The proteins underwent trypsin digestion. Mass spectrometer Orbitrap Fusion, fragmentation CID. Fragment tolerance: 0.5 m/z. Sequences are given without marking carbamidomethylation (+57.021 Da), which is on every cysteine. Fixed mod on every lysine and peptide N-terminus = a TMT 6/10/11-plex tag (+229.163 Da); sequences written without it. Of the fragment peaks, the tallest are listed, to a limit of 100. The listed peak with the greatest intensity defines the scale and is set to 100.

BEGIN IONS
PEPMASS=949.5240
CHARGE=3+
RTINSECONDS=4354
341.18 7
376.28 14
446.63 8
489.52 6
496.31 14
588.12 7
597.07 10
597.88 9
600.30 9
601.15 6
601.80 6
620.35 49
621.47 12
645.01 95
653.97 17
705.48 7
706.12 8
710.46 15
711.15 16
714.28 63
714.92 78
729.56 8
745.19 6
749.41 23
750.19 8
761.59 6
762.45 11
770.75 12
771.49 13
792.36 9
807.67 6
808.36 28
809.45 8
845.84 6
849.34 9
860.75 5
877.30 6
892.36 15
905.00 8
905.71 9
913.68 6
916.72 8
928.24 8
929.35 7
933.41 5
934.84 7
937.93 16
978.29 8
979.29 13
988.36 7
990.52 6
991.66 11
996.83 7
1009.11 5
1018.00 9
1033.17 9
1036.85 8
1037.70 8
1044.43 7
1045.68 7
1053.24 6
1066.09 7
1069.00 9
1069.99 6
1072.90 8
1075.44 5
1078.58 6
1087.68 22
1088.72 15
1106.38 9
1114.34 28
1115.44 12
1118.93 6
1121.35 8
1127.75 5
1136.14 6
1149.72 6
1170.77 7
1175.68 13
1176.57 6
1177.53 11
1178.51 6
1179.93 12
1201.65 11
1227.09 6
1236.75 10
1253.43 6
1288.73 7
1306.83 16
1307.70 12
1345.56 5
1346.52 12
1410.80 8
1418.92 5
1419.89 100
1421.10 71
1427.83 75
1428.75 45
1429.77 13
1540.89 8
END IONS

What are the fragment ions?
376.28 is y1+ +K; 620.35 is y3+ +PF; 749.41 is y4+ +E; 990.52 is y6+ +LQ; 1087.68 is y7+ +P; 1201.65 is y8+ +N; 1427.83 is y10+ +PE; 714.28 is y10++; 1540.89 is y11+ +L; 978.29 is y15++; 600.30 is b4+; 729.56 is b5+ +E; 892.36 is b6+ +Y; 991.66 is b7+ +V; 1306.83 is b10+ +DSL; 653.97 is b10++; 1419.89 is b11+ +L; 710.46 is b11++; 1114.34 is b18++; 1175.68 is b9-H2O+; 1288.73 is b10-H2O+; 645.01 is b10-H2O++; 621.47 is y3+ iso1; 1088.72 is y7+ iso1; 1176.57 is b9-H2O+ iso1; 1307.70 is b10+ iso1; 1428.75 is y10+ iso1

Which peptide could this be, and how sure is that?
SLAVEYVDSLLPENPLQEPFK
Reliability: 99%

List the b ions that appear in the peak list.
b4, b5, b6, b7, b10, b11 and b18.

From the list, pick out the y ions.
y1, y3, y4, y6, y7, y8, y10, y11 and y15.

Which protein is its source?
Methylsterol monooxygenase 1 (MSMO1, Q15800), residues 14 to 34.

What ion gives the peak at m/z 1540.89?
Ion y11+ is the peak at m/z 1540.89: the last 11 residues (LPENPLQEPFK), charge 1+.